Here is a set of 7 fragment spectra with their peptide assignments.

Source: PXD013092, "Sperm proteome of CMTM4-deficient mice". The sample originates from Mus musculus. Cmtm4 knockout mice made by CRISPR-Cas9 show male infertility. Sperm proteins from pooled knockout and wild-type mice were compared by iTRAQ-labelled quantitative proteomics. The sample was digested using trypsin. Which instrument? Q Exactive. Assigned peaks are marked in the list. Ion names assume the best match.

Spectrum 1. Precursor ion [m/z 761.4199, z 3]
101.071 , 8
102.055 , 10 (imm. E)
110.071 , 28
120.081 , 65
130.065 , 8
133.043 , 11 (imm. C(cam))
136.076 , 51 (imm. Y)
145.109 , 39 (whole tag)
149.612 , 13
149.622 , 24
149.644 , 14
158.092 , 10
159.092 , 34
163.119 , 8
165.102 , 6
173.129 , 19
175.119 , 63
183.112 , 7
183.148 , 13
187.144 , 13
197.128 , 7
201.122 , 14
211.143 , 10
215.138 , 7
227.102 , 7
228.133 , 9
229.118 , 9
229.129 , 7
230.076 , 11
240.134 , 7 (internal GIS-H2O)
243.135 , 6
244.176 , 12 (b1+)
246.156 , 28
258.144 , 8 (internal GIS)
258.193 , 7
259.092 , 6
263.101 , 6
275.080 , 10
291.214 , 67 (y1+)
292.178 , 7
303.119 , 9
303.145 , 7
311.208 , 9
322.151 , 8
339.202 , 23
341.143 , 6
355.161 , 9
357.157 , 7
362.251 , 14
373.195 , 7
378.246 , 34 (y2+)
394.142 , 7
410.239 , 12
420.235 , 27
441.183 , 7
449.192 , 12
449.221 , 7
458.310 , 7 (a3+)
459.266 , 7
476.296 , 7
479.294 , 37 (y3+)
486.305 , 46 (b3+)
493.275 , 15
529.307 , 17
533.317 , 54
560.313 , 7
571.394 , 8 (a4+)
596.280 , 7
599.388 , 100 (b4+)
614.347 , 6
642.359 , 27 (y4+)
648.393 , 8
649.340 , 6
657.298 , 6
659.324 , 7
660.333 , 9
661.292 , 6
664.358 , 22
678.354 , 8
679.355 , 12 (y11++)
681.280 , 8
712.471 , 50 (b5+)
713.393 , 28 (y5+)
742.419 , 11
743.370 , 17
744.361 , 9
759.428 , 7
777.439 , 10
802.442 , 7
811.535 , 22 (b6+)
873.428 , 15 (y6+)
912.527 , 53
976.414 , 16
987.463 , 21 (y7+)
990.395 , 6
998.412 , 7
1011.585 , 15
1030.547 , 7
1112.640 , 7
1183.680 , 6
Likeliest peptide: [+144.1021]-VLELIVNGISINC[+57.0215]AYTSK[+144.1021] (confidence 90%)
Error: -9.5 ppm; Explained intensity: 37%; Backbone bonds with an ion: 13 of 17; Protein: Plasma membrane calcium-transporting ATPase 4 (Atp2b4, Q6Q477); Location: 501-518

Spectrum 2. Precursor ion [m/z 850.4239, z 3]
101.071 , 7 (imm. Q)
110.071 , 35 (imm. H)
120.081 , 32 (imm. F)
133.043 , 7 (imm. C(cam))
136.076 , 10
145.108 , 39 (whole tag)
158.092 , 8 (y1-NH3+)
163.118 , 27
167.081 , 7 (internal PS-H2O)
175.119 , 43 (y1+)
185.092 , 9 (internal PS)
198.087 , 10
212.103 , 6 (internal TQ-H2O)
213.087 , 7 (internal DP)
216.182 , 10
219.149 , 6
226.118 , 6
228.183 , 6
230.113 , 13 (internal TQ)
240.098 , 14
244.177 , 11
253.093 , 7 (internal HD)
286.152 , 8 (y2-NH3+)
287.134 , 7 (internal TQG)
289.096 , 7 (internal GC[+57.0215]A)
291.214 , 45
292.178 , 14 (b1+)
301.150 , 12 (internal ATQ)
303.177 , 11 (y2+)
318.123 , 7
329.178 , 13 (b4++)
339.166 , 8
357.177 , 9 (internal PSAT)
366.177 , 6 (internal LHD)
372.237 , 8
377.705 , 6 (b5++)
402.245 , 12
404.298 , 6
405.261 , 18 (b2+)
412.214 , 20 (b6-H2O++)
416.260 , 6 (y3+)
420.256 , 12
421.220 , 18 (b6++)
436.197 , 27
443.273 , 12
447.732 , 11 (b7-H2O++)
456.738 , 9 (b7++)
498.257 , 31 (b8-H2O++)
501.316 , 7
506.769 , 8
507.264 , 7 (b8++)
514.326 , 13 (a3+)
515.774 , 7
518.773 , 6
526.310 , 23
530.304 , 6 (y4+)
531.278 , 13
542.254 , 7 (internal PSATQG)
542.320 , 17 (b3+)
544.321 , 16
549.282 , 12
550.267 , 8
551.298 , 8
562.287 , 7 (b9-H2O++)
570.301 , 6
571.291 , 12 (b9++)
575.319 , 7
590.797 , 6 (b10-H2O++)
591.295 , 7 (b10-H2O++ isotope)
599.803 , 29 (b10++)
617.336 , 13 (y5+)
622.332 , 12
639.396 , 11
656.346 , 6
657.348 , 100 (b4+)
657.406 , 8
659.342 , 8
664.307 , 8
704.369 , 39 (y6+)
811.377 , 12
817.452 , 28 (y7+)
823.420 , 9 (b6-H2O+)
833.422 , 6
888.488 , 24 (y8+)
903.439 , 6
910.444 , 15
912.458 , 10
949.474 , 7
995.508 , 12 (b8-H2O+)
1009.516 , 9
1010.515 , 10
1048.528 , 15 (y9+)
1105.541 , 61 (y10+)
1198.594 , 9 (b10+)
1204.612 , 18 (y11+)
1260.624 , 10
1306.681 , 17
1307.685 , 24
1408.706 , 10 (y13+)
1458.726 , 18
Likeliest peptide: [+144.1021]-FLHDPSATQGFVGC[+57.0215]ALSSNIQR (confidence 99%)
Error: -4.5 ppm; Explained intensity: 61%; Backbone bonds with an ion: 21 of 21

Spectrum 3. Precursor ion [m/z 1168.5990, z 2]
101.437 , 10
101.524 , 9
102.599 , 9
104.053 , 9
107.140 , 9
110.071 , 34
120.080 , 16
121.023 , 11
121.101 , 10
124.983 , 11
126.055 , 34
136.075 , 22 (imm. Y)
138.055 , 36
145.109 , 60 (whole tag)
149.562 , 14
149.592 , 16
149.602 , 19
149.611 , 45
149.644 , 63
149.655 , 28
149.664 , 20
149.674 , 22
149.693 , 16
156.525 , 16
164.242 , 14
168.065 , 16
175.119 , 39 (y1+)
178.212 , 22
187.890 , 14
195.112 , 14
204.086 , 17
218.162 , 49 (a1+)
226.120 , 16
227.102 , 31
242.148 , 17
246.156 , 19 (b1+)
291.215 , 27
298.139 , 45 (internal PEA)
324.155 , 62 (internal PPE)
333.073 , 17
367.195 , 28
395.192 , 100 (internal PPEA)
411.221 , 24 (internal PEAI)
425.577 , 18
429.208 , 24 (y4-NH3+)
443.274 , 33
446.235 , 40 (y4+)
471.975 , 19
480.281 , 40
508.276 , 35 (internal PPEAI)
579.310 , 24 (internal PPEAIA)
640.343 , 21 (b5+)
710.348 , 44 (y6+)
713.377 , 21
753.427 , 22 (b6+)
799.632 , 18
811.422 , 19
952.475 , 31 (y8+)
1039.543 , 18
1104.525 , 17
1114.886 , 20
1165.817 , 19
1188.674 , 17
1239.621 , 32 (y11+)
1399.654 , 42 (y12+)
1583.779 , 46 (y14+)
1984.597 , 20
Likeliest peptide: [+144.1021]-TPPEAIALC[+57.0215]SSLLEYTPSSR (confidence 90%)
Error: -0.7 ppm; Explained intensity: 45%; Backbone bonds with an ion: 9 of 19; Protein: Glycogen synthase kinase-3 alpha (Gsk3a, Q2NL51); Location: 373-392

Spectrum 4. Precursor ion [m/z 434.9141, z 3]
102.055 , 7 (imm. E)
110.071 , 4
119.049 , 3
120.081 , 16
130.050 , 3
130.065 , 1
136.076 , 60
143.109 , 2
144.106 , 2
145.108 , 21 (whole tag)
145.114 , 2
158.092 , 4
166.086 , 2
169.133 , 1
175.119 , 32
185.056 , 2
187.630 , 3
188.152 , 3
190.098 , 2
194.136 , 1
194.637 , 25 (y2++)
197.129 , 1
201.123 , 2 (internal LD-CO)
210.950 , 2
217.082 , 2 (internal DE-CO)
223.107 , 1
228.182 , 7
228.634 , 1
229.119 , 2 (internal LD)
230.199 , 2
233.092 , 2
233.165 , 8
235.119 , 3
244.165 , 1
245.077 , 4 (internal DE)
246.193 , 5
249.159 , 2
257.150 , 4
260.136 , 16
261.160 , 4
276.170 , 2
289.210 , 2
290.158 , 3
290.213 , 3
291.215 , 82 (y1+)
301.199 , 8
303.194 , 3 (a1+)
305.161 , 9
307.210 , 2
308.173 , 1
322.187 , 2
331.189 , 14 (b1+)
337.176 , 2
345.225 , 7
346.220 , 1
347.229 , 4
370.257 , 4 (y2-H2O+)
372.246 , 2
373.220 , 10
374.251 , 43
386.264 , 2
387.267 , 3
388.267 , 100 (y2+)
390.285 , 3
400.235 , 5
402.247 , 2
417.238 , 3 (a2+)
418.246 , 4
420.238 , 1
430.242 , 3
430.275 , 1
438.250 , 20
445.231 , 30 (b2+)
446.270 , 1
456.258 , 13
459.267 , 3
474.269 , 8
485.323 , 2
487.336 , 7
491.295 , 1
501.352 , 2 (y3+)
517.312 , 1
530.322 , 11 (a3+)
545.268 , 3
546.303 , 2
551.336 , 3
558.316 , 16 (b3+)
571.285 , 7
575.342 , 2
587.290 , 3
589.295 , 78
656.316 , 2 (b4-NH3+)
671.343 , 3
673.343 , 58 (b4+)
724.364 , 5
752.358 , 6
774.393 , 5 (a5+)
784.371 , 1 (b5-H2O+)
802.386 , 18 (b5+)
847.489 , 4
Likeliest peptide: [+144.1021]-WNLDELPK[+144.1021] (confidence 99%)
Error: -1.4 ppm; Explained intensity: 45%; Backbone bonds with an ion: 7 of 7

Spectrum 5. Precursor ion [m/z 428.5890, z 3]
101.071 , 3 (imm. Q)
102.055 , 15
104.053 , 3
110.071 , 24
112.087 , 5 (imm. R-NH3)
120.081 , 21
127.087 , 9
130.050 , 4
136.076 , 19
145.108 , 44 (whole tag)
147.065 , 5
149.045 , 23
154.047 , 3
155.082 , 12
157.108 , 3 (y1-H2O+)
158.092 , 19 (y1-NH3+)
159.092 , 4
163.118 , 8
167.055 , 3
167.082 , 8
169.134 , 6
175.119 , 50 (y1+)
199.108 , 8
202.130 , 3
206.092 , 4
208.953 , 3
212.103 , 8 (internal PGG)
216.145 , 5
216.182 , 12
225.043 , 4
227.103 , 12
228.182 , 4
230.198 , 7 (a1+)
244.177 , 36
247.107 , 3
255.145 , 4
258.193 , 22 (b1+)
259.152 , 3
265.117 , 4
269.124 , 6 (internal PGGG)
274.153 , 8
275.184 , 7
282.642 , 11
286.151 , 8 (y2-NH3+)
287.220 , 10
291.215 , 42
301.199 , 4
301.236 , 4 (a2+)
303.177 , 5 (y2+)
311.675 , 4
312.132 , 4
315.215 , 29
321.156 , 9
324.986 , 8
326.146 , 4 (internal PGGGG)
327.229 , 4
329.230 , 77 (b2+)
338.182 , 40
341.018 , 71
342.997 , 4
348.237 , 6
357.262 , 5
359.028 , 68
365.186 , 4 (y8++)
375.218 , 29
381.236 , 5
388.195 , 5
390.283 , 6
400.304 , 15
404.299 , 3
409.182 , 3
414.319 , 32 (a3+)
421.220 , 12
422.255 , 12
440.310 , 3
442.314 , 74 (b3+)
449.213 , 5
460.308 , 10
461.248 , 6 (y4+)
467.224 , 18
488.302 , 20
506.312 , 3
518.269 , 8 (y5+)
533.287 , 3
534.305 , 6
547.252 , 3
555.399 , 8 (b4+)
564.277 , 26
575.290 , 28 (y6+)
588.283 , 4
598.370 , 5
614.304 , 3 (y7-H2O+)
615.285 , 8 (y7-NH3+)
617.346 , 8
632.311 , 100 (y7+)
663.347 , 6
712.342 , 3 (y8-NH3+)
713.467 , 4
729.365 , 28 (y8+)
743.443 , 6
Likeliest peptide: [+144.1021]-LAIIPGGGGTQR (confidence 99%)
Error: -2.1 ppm; Explained intensity: 41%; Backbone bonds with an ion: 10 of 11; Protein: Methylglutaconyl-CoA hydratase, mitochondrial (Auh, Q9JLZ3); Location: 187-198

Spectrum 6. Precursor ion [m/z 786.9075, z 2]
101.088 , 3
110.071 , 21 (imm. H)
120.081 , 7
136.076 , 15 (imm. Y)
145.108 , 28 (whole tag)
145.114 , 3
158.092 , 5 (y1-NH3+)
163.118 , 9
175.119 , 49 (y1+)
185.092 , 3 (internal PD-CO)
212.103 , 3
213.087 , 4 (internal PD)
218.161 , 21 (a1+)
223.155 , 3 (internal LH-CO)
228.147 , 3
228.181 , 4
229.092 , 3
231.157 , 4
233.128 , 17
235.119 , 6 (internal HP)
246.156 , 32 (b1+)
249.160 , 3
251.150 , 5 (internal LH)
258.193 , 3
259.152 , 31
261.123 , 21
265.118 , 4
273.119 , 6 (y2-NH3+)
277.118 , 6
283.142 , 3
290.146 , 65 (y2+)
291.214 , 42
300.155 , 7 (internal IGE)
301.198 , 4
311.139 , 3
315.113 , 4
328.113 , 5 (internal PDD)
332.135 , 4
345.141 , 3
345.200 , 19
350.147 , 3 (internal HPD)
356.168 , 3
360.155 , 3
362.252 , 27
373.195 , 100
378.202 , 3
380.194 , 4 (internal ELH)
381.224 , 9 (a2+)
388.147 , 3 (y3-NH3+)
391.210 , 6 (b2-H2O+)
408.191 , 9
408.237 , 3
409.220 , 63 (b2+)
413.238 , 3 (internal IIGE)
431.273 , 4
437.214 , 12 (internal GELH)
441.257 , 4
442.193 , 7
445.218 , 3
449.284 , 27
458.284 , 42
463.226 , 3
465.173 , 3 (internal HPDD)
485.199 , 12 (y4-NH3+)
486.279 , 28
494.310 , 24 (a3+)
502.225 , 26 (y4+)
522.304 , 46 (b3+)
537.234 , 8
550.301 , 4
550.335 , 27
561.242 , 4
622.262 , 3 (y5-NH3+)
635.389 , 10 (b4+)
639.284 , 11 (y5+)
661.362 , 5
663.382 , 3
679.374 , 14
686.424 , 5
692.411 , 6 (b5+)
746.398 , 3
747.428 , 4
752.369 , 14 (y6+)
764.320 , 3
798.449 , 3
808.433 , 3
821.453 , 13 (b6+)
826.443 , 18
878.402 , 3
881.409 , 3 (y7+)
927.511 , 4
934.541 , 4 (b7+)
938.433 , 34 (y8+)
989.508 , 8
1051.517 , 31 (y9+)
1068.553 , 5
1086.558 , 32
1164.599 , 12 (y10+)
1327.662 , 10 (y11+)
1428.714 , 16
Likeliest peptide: [+144.1021]-TYIIGELHPDDR (confidence 99%)
Error: -3.9 ppm; Explained intensity: 50%; Backbone bonds with an ion: 10 of 11; Protein: Cytochrome b5 (Cyb5a, P56395); Location: 78-89

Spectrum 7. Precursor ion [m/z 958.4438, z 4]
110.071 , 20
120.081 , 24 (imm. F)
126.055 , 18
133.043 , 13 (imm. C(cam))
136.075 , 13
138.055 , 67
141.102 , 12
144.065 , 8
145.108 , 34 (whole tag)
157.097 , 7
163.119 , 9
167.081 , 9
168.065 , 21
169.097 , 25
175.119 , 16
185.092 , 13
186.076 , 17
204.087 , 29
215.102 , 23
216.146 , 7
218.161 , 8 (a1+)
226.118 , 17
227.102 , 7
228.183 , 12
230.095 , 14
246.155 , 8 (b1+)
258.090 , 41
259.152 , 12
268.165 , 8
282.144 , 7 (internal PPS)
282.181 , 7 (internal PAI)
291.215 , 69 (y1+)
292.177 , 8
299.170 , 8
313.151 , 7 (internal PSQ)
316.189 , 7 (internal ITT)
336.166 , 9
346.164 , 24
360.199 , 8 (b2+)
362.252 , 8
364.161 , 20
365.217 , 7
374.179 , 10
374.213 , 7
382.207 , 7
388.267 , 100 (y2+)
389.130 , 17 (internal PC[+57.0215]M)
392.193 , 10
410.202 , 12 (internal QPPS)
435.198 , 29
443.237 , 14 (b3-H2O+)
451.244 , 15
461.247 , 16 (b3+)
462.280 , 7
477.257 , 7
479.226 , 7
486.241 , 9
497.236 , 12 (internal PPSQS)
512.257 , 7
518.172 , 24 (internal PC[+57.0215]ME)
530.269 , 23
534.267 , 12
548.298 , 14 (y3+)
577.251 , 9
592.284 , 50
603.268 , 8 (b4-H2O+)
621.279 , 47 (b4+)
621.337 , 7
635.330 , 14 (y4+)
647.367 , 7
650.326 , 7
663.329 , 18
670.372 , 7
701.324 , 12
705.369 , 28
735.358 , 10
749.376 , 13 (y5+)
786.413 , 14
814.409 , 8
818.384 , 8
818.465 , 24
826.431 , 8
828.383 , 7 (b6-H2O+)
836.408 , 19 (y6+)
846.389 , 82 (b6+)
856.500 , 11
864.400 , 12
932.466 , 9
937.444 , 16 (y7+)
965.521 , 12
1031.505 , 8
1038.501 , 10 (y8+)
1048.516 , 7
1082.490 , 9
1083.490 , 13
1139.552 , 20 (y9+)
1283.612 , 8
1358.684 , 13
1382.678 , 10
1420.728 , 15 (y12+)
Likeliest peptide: [+144.1021]-TNTC[+57.0215]PQPPSQSFGLFSPC[+57.0215]MEPAITTTSNSC[+57.0215]PK[+144.1021] (confidence 90%)
Error: -5.3 ppm; Explained intensity: 40%; Backbone bonds with an ion: 15 of 31; Protein: Sperm head and tail associated protein (Nsun4, C4P6S0); Location: 490-521